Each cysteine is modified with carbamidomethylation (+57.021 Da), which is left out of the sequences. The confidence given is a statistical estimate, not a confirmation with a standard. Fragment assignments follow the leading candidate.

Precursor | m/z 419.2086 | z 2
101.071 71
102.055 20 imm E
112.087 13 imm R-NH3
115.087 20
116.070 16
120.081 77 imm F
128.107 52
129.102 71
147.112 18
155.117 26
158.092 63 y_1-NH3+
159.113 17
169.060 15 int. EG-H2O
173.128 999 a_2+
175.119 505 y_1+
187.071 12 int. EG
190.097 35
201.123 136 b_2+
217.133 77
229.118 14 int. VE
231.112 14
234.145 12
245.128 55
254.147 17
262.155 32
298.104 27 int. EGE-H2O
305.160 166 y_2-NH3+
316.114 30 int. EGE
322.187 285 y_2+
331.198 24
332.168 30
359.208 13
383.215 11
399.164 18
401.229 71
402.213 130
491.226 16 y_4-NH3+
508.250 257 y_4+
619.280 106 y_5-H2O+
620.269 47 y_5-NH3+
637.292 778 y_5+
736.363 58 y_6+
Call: TVEGEFR
Estimated probability: 0.99
Modified residues: none
Elemental formula: C36H56N10O13
Precursor mass error: -0.2 ppm
Matched intensity: 81%
Bonds covered: 5 of 6
Order not shown by the fragments: G4-E5

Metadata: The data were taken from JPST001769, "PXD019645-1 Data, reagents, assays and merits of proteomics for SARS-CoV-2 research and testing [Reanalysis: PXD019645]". The digestion used trypsin. Which instrument? Orbitrap Fusion Lumos.